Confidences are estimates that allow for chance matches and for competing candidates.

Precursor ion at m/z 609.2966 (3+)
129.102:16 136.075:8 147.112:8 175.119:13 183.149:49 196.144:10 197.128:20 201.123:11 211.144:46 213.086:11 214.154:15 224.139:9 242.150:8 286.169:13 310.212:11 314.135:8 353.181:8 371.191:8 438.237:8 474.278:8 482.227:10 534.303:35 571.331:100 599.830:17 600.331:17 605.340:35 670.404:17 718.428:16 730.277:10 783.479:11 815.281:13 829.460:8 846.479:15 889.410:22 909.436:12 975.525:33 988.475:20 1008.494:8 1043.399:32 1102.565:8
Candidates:
#1 TPDPEC[+57.0215]DLDIVPNKGR [90%]
Mods: carbamidomethylation on C6 | Formula: C76H124N22O28S | Monoisotopic mass: 1824.8676 Da | Precursor error: +0.2 ppm | Intensity explained: 31% | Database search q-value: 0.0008 | Protein match: 3-oxoacyl-[acyl-carrier-protein] synthase 2 (fabF, E6MHX3) | Residues: 371-386 | Measured neutral mass: 1824.868 Da
Fragment assignments:
- y5, 571.33
- b9, 1043.40
- y6, 670.40
- b7, 815.28
- y1, 175.12
- y5++, 286.17
- internal-IVP, 310.21
- y7, 783.48
- b3, 314.14
- y4, 474.28

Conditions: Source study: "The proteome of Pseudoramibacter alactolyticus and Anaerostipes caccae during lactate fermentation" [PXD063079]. Species in the dataset: Anaerostipes caccae and Pseudoramibacter alactolyticus. Experimental condition: material: cells; time: mid-exponential phase. Proteins were proteolysed with trypsin. Instrument = Q Exactive; fragmentation = HCD.